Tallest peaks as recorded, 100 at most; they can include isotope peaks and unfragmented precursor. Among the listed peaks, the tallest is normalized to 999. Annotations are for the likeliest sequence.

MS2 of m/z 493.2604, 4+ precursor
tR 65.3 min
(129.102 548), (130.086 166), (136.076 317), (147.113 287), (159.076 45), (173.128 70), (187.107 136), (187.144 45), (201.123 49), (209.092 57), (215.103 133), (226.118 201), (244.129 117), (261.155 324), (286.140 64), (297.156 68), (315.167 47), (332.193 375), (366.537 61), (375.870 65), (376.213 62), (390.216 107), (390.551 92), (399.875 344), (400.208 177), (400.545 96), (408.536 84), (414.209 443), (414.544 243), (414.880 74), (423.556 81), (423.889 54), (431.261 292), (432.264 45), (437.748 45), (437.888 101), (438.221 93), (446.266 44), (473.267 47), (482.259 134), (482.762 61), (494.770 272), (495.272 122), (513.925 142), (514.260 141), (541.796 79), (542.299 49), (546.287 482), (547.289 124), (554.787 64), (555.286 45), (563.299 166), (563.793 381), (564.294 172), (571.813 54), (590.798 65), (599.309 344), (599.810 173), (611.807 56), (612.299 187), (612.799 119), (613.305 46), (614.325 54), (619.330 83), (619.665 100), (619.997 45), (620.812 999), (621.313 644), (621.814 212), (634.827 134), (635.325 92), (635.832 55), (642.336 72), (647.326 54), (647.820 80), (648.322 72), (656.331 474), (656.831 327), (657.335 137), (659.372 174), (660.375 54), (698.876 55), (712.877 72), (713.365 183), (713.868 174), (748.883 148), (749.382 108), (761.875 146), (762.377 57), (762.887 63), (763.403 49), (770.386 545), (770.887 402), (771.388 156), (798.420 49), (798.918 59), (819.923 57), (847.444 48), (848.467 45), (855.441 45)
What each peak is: 129.102 y1-H2O, 130.086 y1-NH3, 136.076 Y immonium, 147.113 y1, 187.107 internal DV-CO, 215.103 internal DV, 244.129 y2-NH3, 261.155 y2, 286.140 internal DVA, 315.167 y3-NH3, 332.193 y3, 375.870 b9^3, 414.209 b10^3, 414.544 b10^3 13C, 414.880 b10^3 13C2, 431.261 y4, 432.264 y4 13C, 437.888 b11^3, 438.221 b11^3 13C, 513.925 b13^3, 514.260 b13^3 13C, 546.287 y5, 547.289 y5 13C, 554.787 b9-NH3^2, 555.286 b9-NH3^2 13C, 563.299 b9^2, 611.807 b10-H2O^2, 612.299 b10-NH3^2, 612.799 b10-NH3^2 13C, 613.305 b10-NH3^2 13C2, 619.330 y16^3, 619.665 y16^3 13C, 619.997 y16^3 13C2, 620.812 b10^2, 621.313 b10^2 13C, 621.814 b10^2 13C2, 647.326 b11-H2O^2, 647.820 b11-NH3^2, 648.322 b11-NH3^2 13C, 656.331 b11^2, 656.831 b11^2 13C, 657.335 b11^2 13C2, 659.372 y6, 660.375 y6 13C, 712.877 b12^2, 761.875 b13-NH3^2, 762.377 b13-NH3^2 13C, 770.386 b13^2, 770.887 b13^2 13C, 771.388 b13^2 13C2, 819.923 b14^2, 855.441 b15^2
Putative IDs: {"(carb)-AYVRLARDHDALDVANK": "45%", "something else": "55%"}

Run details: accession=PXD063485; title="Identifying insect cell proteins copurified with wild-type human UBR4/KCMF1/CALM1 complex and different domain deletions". Biological source: Trichoplusia ni. Experimental condition: strain: High Five cells; material: purified recombinant human UBR4/KCMF1/CALM1 complex with copurified insect proteins; extract: HisTrap affinity and size-exclusion purification. The protein sample was treated with trypsin for digestion. Fragment spectra were generated by HCD and measured on Orbitrap Exploris 480.